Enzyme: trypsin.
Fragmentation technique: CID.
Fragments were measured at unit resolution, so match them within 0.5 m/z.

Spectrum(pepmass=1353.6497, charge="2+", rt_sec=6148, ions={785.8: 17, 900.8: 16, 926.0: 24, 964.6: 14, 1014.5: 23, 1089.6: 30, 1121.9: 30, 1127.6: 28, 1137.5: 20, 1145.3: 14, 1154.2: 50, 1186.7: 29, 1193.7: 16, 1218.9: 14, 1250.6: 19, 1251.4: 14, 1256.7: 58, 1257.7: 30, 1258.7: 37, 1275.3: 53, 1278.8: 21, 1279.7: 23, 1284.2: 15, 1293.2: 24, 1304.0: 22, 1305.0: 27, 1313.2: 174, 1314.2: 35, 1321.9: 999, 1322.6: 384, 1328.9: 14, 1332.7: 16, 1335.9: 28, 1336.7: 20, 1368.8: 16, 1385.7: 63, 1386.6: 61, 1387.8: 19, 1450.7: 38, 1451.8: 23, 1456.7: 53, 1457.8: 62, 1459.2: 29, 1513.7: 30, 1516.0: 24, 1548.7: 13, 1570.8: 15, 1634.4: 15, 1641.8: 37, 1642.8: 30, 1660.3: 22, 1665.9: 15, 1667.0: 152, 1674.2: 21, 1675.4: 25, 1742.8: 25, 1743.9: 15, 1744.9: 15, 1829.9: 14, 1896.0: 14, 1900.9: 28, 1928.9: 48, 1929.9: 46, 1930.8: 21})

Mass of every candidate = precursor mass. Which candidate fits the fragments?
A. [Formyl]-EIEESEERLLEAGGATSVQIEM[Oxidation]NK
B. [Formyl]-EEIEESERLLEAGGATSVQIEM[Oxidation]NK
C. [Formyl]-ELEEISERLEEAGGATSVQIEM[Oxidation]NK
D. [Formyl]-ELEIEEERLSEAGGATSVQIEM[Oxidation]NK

Option: C; peptide: [Formyl]-ELEEISERLEEAGGATSVQIEM[Oxidation]NK. b and y ions matched: 19 for A, 18 for B, 21 for C and 19 for D.

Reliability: strong, 85%
Labelled peaks: y13 at 1321.9; b11 at 1385.7; b11 13C at 1386.6; b10 at 1256.7; b12 at 1456.7; y23^2+ at 1275.3; y21^2+ at 1154.2; b18 at 1928.9; b18 13C at 1929.9; y14 at 1450.7; b15 at 1641.8; b10 13C at 1257.7; y20^2+ at 1089.6; b15 13C at 1642.8; b13 at 1513.7; b9 at 1127.6; a18 at 1900.9; b16 at 1742.8; y14 13C at 1451.8; b8 at 1014.5; y11 at 1193.7; b16 13C at 1743.9; b14 at 1570.8; b17 at 1829.9